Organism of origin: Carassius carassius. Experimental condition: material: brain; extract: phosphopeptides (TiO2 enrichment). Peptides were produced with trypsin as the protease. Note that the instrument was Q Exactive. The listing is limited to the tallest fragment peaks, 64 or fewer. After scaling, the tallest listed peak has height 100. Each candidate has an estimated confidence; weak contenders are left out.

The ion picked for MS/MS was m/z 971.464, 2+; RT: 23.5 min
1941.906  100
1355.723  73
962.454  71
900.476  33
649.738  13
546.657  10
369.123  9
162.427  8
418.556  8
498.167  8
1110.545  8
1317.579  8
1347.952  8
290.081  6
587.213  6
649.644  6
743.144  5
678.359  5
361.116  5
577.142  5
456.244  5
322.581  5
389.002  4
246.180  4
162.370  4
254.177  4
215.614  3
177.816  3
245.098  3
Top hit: EPC(cam)EAPTEKPDVQSGAVK
Confidence: tentative
Labelled peaks:
  246.180 y2
  290.081 int(C(cam)E)
  361.116 int(C(cam)EA)
  369.123 b3-18
  456.244 int(PTEK)
  498.167 b4-18
  587.213 b5
  678.359 y13^2
  900.476 y9
  962.454 precursor-18^2
  1355.723 y13
  1941.906 precursor